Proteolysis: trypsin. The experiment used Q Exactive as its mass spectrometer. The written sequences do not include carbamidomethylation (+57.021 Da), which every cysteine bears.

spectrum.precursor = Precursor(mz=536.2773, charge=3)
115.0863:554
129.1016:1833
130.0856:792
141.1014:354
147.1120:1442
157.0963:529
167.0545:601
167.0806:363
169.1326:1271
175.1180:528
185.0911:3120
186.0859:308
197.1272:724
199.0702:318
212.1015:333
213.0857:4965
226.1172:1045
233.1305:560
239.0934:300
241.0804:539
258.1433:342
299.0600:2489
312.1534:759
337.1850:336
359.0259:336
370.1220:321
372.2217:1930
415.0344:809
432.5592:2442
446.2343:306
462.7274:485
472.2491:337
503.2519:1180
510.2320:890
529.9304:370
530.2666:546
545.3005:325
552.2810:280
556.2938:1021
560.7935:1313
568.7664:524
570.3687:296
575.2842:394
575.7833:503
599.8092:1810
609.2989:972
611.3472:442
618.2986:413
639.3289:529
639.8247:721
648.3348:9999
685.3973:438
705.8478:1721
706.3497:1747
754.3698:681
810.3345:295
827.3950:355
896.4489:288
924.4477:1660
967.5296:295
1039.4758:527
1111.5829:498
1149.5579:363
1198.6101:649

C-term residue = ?
Lysine (K)

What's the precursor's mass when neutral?
It comes to 1605.810 Da, via (m/z − 1.00728) × 3.

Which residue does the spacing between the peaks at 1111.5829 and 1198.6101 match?
The difference is 87.0272, which corresponds to serine (S), residue mass 87.0320.

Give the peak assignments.
m/z 147.1120: y1 +K
m/z 372.2217: y3 +PQ
m/z 611.3472: y6 +PAA
m/z 967.5296: y9 +AER
m/z 1111.5829: y11 +GS
m/z 556.2938: y11^2+
m/z 1198.6101: y12 +S
m/z 599.8092: y12^2+
m/z 648.3348: y13^2+ +P
m/z 432.5592: y13^3+
m/z 705.8478: y14^2+ +D
m/z 754.3698: y15^2+ +P
m/z 503.2519: y15^3+
m/z 197.1272: b2 +VP
m/z 312.1534: b3 +D
m/z 618.2986: b13^2+
m/z 129.1016: y1-18
m/z 130.0856: y1-17
m/z 258.1433: y2-17
m/z 639.3289: y13-18^2+
m/z 639.8247: y13-17^2+
m/z 609.2989: b13-18^2+
m/z 169.1326: a2
m/z 530.2666: p-18^3+
m/z 157.0963: int(PS-28)
m/z 167.0806: int(PS-18)
m/z 185.0911: int(PS)
m/z 213.0857: int(PD)
m/z 226.1172: int(PQ)
m/z 337.1850: int(PAAP)
m/z 706.3497: y14^2+ isotope

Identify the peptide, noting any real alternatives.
{"VPDPSGSAERPAAPQK": 0.99}